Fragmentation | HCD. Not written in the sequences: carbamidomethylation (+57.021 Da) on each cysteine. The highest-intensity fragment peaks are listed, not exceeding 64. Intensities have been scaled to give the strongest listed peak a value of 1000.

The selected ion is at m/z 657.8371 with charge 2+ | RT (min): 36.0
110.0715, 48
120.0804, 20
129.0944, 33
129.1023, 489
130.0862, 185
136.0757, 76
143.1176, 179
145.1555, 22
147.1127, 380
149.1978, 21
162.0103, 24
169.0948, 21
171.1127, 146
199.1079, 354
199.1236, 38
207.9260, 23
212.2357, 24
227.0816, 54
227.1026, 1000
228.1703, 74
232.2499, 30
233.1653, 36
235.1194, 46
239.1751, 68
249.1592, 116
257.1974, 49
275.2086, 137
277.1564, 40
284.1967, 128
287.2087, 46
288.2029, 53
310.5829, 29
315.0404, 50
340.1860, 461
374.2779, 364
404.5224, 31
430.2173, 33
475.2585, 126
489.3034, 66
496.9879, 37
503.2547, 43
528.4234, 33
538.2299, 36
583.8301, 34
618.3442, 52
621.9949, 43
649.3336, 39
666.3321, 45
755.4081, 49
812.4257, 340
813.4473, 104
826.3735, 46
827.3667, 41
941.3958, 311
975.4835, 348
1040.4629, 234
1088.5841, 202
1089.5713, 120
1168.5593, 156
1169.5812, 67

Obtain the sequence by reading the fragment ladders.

Converting the precursor at m/z 657.8371 (2+) to neutral mass gives 1313.660 Da.

y series read C-terminus first; origin at water plus a proton (19.018):
y1 147.1127: +128.0949 = K
y2 275.2086: +128.0959 = K
y3 374.2779: +99.0693 = V
y4 489.3034: +115.0255 = D
y5 618.3442: +129.0408 = E
y6 755.4081: +137.0639 = H
y7 812.4257: +57.0176 = G
y8 975.4835: +163.0578 = Y
y9 1088.5841: +113.1006 = L/I
Intact peptide (MH+) less the final y ion: 226.08 = a gap that fits E + P (order open)

b series, read from the N-terminus, starting from a proton (1.007):
b2 227.1026: +226.0953 = a gap that fits E + P (order open)
b3 340.1860: +113.0834 = L/I
b4 503.2547: +163.0687 = Y
b 826.3735: +323.1188 = a gap that fits H + W (order open)
b 941.3958: +115.0223 = D
b 1040.4629: +99.0671 = V
b 1168.5593: +128.0964 = K
Last b ion to whole peptide (MH+, less water): 128.10 = K

That gives [gap 226.0953]LYGHEDVKK; these steps do not settle the rest. L is written for L/I.

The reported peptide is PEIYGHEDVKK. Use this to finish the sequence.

226.0953: PE, 226.095 by calculation
Total: 1313.662 Da calculated, 1313.660 Da from the precursor.

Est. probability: 99%
Labelled peaks: {"110.0715": "H immonium", "129.1023": "y1-18", "130.0862": "y1-17", "136.0757": "Y immonium", "147.1127": "y1", "199.1079": "a2", "227.1026": "b2", "228.1703": "int VK", "249.1592": "int IY-28", "257.1974": "y2-18", "275.2086": "y2", "277.1564": "int IY", "340.1860": "b3", "374.2779": "y3", "475.2585": "a4", "489.3034": "y4", "503.2547": "b4", "618.3442": "y5", "649.3336": "precursor-17^2+", "755.4081": "y6", "812.4257": "y7", "826.3735": "b7", "941.3958": "b8", "975.4835": "y8", "1040.4629": "b9", "1088.5841": "y9", "1168.5593": "b10"}